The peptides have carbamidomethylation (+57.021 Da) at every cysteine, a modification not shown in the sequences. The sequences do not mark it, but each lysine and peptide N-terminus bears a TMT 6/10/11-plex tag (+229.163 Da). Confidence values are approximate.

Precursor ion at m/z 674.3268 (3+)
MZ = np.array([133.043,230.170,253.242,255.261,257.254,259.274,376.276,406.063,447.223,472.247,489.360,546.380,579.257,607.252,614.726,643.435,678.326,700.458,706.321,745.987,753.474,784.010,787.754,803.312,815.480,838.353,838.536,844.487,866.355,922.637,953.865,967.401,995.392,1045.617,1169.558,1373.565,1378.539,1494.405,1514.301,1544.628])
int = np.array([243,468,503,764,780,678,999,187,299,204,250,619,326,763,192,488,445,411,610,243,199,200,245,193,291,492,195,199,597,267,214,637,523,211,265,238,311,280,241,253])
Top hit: GCCVCEPNDGPGIK
Chance of being right: 0.99
Mods: only the fixed ones
Calculated monoisotopic mass: 2019.9582 Da
Error: +0.2 ppm
Bond coverage: 11 of 13
Observed mass: 2019.959 Da
Residues whose order the peaks leave open: G1-C2, P7-N8
Peak assignments: {"imm. C(cam)": 133.043, "tag ion": 230.170, "y1": 376.276, "b2": 447.223, "y11^3+": 472.247, "y2": 489.360, "y3": 546.380, "a3": 579.257, "b3": 607.252, "y4": 643.435, "a4": 678.326, "y5": 700.458, "b4": 706.321, "y6": 815.480, "a5": 838.353, "b5": 866.355, "a6": 967.401, "b6": 995.392, "b10": 1378.539}

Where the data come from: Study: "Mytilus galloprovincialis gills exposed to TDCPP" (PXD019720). Taxon: Mytilus galloprovincialis. Sample conditions: run type: fraction series; material: gills; mixed conditions: control, solvent control (acetone) and TDCPP 10 µg/L at 7 and 28 days; extract: high pH reversed-phase peptide fraction; fraction: fraction 3. Protease used: trypsin. Note that the instrument was LTQ Orbitrap Elite.